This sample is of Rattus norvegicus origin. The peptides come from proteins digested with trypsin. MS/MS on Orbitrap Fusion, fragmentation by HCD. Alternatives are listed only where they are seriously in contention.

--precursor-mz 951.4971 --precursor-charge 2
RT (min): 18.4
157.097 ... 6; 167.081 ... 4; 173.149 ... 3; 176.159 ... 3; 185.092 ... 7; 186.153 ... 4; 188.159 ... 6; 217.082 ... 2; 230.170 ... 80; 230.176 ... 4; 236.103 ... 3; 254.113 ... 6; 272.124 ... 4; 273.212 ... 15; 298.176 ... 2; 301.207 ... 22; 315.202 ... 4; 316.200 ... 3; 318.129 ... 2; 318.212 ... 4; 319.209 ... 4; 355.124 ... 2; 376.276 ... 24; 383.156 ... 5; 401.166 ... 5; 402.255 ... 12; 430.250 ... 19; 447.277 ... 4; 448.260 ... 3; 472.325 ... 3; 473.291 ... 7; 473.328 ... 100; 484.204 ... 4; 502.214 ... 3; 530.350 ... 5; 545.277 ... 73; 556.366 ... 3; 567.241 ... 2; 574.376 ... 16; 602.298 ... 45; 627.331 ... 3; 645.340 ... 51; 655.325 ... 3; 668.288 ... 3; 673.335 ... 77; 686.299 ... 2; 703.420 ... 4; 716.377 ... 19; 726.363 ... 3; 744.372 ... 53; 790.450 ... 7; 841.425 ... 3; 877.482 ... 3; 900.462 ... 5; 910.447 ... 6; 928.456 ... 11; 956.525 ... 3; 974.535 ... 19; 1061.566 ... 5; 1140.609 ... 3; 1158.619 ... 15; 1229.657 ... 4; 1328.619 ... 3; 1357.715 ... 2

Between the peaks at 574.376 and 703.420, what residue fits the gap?
Spacing 129.044 -> glutamate (E), residue mass 129.043.

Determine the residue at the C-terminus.
K, that is, lysine.

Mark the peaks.
ion	m/z
y1	376.276
y2	473.328
y3	574.376
y4	703.420
y5	790.450
y6	877.482
y7	974.535
y8	1061.566
y9	1158.619
y10	1229.657
y12	1357.715
b1	301.207
b2	430.250
b3	545.277
b4	602.298
b5	673.335
b6	744.372
b7	841.425
b8	928.456
b12	1328.619
y3-H2O	556.366
y7-H2O	956.525
y9-H2O	1140.609
b5-H2O	655.325
b6-H2O	726.363
b8-H2O	910.447
a1	273.212
a2	402.255
a5	645.340
a6	716.377
a8	900.462
int(PS-CO)	157.097
int(PS-H2O)	167.081
int(PS)	185.092
int(SE)	217.082
int(SPS-H2O)	254.113
int(SPS)	272.124
int(SET)	318.129
int(PSSE)	401.166
int(PSSET)	502.214
cleaved tag	230.170

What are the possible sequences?
(tmt)-AEDGAAPSPSSETPK(tmt) (near certain)

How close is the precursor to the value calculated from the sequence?
m/z (calc) = 951.4965; error = +0.7 ppm.

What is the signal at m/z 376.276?
The annotation at m/z 376.276 is y1, which stands for the last residue (K), charge 1+.

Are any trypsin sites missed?
No.

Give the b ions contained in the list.
b1, b2, b3, b4, b5, b6, b7, b8 and b12.